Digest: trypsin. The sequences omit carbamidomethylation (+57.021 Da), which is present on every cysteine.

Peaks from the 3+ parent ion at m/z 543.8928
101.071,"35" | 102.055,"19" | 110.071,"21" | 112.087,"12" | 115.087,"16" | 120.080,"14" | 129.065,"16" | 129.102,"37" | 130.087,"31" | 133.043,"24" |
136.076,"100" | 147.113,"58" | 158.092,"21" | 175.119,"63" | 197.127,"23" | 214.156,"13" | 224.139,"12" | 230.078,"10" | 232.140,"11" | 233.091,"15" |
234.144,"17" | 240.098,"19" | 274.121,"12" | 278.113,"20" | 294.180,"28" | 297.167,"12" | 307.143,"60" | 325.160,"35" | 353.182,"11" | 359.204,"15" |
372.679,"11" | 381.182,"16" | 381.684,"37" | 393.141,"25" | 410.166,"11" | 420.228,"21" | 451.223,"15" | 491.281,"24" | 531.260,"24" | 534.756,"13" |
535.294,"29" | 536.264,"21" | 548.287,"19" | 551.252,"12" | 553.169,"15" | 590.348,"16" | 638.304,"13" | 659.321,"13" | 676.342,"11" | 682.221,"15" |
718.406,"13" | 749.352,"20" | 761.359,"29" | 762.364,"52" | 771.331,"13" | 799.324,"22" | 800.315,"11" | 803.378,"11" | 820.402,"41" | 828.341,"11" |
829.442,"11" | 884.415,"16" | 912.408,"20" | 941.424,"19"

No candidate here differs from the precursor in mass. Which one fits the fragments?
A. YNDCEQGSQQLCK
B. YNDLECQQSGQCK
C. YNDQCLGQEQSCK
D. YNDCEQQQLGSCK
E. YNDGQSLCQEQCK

A fits best.

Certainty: 0.99
Peak annotations:
101.07 → immonium Q
102.06 → immonium E
129.10 → y(1)-H2O
130.09 → y(1)-NH3
133.04 → immonium C(cam)
136.08 → immonium Y
147.11 → y(1)
278.11 → b(2)
307.14 → y(2)
393.14 → b(3)
420.23 → y(3)
531.26 → y(4)-NH3
548.29 → y(4)
553.17 → b(4)
659.32 → y(5)-NH3
676.34 → y(5)
682.22 → b(5)
803.38 → y(7)-NH3
820.40 → y(7)